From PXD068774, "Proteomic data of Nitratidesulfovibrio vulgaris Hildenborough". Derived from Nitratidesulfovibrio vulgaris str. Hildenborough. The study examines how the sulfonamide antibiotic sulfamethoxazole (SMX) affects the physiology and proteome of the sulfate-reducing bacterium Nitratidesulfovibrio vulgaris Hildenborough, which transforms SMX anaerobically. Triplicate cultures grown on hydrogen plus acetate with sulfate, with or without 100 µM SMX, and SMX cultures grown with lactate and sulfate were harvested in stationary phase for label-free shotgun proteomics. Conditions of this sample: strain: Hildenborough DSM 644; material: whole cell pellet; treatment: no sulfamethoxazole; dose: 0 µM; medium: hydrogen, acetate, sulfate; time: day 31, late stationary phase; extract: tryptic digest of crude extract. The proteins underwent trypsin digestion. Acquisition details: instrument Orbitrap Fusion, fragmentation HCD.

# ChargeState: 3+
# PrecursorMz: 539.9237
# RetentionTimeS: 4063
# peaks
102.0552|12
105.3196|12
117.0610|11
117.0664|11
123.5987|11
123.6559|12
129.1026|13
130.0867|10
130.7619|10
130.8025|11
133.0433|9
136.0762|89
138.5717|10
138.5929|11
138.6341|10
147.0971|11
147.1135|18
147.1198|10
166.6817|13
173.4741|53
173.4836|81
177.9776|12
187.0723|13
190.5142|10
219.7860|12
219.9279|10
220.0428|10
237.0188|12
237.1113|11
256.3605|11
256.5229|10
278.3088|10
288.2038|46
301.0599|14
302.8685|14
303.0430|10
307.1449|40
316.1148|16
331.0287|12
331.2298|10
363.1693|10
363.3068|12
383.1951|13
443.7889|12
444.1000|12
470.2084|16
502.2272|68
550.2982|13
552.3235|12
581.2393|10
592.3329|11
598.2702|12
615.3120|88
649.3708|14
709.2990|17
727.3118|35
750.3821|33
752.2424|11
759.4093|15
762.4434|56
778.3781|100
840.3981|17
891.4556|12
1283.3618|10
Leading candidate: SREEIYLEQYC(+57.02)K, very strong
Formula: C70H108N18O24S; Precursor mass error: -0.7 ppm; Matched intensity: 45%; Cleavages seen: 8 of 11; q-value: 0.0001; From protein: Glutamine synthetase, type III (glnN, Q72CM5); Protein positions: 594-605; Organism: Nitratidesulfovibrio vulgaris; Precursor neutral mass: 1616.749 Da
Explained peaks:
* 147.1135 = y1
* 307.1449 = y2
* 470.2084 = y3
* 598.2702 = y4
* 727.3118 = y5
* 840.3981 = y6
* 502.2272 = b4
* 615.3120 = b5
* 778.3781 = b6
* 891.4556 = b7
* 129.1026 = y1-H2O
* 130.0867 = y1-NH3
* 581.2393 = y4-NH3
* 709.2990 = y5-H2O
* 750.3821 = a6
* 102.0552 = immonium E
* 133.0433 = immonium C(cam)
* 136.0762 = immonium Y